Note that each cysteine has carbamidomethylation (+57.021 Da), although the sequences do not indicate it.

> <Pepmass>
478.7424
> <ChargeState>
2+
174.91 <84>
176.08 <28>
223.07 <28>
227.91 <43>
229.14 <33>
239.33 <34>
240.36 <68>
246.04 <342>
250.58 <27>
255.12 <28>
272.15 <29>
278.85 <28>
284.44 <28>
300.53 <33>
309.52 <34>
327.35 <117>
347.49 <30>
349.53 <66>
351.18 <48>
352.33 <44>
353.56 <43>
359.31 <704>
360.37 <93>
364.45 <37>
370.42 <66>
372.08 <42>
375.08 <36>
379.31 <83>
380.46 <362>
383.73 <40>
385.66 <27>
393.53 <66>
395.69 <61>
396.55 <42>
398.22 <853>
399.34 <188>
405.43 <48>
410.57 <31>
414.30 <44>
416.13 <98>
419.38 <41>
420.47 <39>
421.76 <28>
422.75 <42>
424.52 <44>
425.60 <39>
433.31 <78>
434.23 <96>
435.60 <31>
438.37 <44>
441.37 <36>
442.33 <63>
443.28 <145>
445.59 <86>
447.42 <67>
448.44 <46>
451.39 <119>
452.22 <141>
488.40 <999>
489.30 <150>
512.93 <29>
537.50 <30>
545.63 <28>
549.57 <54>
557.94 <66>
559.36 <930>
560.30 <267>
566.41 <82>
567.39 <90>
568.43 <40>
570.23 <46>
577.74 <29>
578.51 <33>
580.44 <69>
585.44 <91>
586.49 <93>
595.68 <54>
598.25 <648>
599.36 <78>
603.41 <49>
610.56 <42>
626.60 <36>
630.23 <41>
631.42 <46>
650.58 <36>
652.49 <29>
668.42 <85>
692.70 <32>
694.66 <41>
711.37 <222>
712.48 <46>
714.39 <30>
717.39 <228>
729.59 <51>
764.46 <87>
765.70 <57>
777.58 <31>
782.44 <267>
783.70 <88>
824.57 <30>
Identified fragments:
246.04 → y2
359.31 → y3
360.37 → y3 isotope
372.08 → b3
567.39 → y5-18
585.44 → y5
598.25 → b5
599.36 → b5 isotope
711.37 → b6
712.48 → b6 isotope
764.46 → b7-18
782.44 → b7
Proposed sequence: M(+15.99)S(+79.97)GLLLAR
Estimated probability: 90%
Alternatives: none close
Calculated mass: 955.4562 Da; Mass error: +14.7 ppm; Neutral mass: 955.470 Da

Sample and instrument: The sample analysed here came from Oryza sativa. Sample conditions: strain: Zhonghua 11 (japonica); material: seedlings; extract: anti-FLAG immunoprecipitation, in-gel trypsin digest. These spectra were measured on LTQ Orbitrap Velos. The fragment scans are low resolution (about ±0.5 m/z).